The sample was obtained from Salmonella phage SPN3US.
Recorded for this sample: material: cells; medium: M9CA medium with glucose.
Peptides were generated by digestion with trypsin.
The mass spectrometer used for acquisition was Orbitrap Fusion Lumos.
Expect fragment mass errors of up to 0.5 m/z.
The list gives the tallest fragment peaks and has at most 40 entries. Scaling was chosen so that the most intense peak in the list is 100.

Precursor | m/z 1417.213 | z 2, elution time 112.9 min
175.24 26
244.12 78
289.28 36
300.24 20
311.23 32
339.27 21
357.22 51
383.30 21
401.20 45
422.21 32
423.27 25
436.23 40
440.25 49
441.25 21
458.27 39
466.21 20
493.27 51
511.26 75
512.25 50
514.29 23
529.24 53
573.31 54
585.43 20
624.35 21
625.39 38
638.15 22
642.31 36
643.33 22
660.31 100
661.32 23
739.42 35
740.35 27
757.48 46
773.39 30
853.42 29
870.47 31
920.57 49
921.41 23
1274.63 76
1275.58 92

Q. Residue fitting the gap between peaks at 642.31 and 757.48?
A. A residue mass of 115.03, that of aspartate (D), matches the observed gap of 115.17.

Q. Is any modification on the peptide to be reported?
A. No, none.

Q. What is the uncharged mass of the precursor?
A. Neutral mass = 2 × (m/z − 1.00728) = 2832.411 Da.

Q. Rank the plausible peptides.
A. ENITALDLAGDELGFPGSLFLSHFNR (confidence 99%)

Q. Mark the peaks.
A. y5 at 660.31 | b2 at 244.12 | y11 at 1274.63 | b5-H2O at 511.26 | y4 at 573.31 | b5 at 529.24 | b3 at 357.22 | y7 at 920.57 | b4-H2O at 440.25 | b7 at 757.48 | y3 at 436.23 | b4 at 458.27 | b6-NH3 at 625.39 | b6 at 642.31 | y2 at 289.28 | b7-H2O at 739.42 | b8 at 870.47 | y6 at 773.39 | b8-NH3 at 853.42 | y1 at 175.24 | y5 iso1 at 661.32 | y7 iso1 at 921.41 | b3-H2O at 339.27 | b6-H2O at 624.35

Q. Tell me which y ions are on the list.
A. y1, y2, y3, y4, y5, y6, y7 and y11.

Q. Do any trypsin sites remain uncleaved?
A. Zero.

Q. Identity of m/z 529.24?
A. Peak m/z 529.24 -> b5: the first 5 residues (ENITA), charge 1+.

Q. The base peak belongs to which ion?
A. m/z 660.31 is y5: the last 5 residues (SHFNR), charge 1+.